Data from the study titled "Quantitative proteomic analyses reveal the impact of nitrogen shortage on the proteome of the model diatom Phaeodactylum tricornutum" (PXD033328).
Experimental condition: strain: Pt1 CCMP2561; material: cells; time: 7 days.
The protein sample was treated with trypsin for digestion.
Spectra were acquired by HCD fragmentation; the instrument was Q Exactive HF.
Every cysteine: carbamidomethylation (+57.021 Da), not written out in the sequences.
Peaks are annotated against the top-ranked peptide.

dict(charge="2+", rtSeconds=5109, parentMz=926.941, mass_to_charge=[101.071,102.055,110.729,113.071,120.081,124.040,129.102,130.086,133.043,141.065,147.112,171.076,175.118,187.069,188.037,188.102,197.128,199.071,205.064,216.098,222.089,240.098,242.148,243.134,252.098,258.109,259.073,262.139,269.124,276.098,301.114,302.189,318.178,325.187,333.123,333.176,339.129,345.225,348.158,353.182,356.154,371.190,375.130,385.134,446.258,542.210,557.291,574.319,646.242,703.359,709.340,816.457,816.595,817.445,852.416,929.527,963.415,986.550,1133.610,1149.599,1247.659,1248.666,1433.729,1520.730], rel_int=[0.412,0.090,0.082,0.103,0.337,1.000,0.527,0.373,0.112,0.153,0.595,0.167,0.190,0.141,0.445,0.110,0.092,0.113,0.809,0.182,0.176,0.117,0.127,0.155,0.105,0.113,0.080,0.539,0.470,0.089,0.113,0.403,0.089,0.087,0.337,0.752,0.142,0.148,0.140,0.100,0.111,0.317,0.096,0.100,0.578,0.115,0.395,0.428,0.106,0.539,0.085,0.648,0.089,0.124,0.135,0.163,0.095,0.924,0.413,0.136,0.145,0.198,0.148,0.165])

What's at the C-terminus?
Lysine [K].

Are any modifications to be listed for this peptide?
Yes - oxidation on M2.

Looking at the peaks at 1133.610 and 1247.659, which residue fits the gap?
The match is asparagine (N): gap 114.049, residue mass 114.043.

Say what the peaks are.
{"147.112": "y1 +K", "262.139": "y2 +D", "333.176": "y3 +A", "446.258": "y4 +L", "574.319": "y5 +Q", "703.359": "y6 +E", "929.527": "y8 +LL", "986.550": "y9 +G", "1133.610": "y10 +F", "1247.659": "y11 +N", "1433.729": "y13 +GE", "205.064": "b2 +GM(ox)", "333.123": "b3 +Q", "129.102": "y1-H2O", "130.086": "y1-NH3", "557.291": "y5-NH3", "141.065": "b2-CH4SO", "269.124": "b3-CH4SO", "356.154": "b4-CH4SO", "187.069": "int. GE", "188.102": "int. QS-CO", "216.098": "int. QS", "240.098": "int. EQ-H2O", "242.148": "int. QL", "243.134": "int. LE", "258.109": "int. EQ", "301.114": "int. GEN", "318.178": "int. FGL", "353.182": "int. LEQ-H2O", "371.190": "int. LEQ", "101.071": "imm. Q", "102.055": "imm. E", "120.081": "imm. F", "1248.666": "y11 isotope"}

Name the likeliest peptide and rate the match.
GM(ox)QSGENFGLLEQLADK, 0.99